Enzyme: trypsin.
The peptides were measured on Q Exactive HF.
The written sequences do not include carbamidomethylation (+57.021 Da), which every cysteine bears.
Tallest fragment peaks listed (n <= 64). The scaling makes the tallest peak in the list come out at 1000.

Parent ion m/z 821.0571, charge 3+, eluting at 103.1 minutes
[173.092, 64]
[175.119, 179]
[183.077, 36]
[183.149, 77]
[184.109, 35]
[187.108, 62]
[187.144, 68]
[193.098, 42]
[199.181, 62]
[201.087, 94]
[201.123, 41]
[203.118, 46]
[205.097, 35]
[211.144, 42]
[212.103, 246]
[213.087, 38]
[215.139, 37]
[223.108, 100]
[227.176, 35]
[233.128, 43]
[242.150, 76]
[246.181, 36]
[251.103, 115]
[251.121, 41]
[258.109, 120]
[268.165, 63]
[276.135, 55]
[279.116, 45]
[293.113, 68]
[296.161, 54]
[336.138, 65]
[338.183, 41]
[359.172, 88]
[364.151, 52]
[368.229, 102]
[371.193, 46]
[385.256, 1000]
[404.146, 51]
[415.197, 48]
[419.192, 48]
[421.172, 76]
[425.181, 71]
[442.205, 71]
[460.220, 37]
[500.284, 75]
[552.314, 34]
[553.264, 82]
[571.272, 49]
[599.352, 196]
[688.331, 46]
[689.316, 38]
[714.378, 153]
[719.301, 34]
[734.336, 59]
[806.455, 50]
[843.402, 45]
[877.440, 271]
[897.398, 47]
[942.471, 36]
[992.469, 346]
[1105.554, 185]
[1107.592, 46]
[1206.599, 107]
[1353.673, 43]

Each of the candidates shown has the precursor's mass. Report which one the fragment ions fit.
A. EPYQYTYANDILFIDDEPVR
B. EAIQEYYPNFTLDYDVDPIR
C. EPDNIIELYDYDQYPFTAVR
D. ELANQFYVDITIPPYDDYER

Chosen: B (EAIQEYYPNFTLDYDVDPIR). b and y ions with a match: 2 for A, 14 for B, 1 for C and 1 for D.

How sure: firm
Fragment annotation:
385.256: y3
992.469: y8
877.440: y7
212.103: internal-PN
599.352: y5
1105.554: y9
175.119: y1
714.378: y6
258.109: internal-QE
1206.599: y10
368.229: y3-NH3
201.087: b2
359.172: internal-PNF
553.264: b5-H2O
183.149: internal-PI-CO
242.150: internal-IQ
421.172: internal-QEY
500.284: y4
293.113: internal-EY
187.144: internal-TL-CO
173.092: a2
734.336: b6
296.161: b3-H2O
571.272: b5
897.398: b7
688.331: internal-PNFTLD
371.193: internal-IQE
1353.673: y11
211.144: internal-PI
213.087: internal-DP
215.139: internal-TL
460.220: internal-PNFT
183.077: b2-H2O
184.109: internal-PN-CO